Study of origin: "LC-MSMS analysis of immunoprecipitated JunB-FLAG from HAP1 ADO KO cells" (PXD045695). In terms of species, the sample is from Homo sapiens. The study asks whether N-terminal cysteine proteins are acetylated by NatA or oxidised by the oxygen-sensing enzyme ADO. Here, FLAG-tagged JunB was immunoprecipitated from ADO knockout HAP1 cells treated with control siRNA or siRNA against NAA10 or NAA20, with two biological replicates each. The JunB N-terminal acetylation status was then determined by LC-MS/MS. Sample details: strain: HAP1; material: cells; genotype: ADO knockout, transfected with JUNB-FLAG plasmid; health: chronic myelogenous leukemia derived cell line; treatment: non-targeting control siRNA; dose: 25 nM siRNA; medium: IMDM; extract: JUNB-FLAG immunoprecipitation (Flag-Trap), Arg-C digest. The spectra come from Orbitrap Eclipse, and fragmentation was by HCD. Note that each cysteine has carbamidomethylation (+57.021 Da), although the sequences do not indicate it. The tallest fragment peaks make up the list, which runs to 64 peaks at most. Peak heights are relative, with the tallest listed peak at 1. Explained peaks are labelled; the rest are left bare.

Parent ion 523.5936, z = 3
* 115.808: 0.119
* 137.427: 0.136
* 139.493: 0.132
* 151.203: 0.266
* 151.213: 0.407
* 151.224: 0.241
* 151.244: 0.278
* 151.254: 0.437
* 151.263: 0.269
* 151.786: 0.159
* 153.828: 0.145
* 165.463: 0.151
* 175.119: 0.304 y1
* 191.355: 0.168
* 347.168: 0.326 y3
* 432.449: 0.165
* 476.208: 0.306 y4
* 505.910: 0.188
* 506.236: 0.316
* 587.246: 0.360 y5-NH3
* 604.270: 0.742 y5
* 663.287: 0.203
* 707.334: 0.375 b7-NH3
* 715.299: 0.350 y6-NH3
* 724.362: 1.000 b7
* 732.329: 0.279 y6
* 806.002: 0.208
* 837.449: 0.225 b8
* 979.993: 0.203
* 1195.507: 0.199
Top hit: IPLGNDNIQQEGDR, probable, 90%
Chemical formula: C64H105N21O25
Precursor error: -0.0 ppm
Intensity explained: 49%
Backbone bonds with an ion: 6 of 13
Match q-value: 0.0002
Organism: Homo sapiens
Measured neutral mass: 1567.759 Da